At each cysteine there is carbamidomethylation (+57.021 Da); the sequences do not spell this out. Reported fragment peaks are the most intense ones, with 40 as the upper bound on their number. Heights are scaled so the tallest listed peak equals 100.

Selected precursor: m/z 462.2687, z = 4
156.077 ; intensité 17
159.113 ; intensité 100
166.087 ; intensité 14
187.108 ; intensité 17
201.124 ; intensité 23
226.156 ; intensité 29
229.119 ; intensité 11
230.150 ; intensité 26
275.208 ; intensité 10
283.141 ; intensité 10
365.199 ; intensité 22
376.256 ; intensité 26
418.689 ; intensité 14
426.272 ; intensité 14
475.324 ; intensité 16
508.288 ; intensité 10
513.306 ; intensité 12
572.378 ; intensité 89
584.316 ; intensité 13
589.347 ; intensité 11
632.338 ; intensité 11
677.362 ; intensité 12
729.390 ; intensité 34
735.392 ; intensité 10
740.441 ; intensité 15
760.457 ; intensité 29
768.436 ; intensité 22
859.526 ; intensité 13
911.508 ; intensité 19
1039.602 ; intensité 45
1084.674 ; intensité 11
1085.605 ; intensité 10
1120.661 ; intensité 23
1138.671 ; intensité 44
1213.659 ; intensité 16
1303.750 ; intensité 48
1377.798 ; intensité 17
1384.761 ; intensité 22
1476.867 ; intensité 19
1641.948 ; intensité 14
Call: SVEVKPAKSRENKKVF (possible, 60%)
Explained peaks:
a2	159.113
y1	166.087
b2	187.108
y11	1303.750
y14-18	1641.948

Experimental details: The sample material stems from Caenorhabditis elegans. Enzyme: chymotrypsin.